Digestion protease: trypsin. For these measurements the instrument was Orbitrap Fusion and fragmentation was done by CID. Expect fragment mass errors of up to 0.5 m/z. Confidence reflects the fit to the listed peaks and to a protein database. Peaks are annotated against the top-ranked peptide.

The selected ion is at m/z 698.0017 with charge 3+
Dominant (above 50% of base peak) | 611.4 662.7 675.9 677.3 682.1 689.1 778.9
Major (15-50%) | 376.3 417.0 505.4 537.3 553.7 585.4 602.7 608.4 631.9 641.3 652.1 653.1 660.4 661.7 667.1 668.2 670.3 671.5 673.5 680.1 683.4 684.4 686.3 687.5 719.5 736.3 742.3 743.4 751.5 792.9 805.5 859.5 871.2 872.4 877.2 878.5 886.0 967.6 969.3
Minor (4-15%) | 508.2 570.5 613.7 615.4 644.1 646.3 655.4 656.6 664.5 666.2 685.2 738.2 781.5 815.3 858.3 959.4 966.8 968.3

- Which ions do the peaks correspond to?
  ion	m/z
b8^2+	611.4
b9^2+	675.9
y6	871.2
b11^2+	792.9
y5	742.3
b7^2+	553.7
b10^2+	719.5
b12^2+	886.0
b5^2+	417.0
y4	655.4
b13^2+	959.4
b3-NH3	615.4
y3	508.2

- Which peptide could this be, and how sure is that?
  1) [TMT6plex]-RVFAEC[Carbamidomethyl]NDESFWFR - secure, 99%

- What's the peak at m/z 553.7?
  The signal at m/z 553.7 corresponds to b7^2+, namely the first 7 residues (RVFAECN), charge 2+.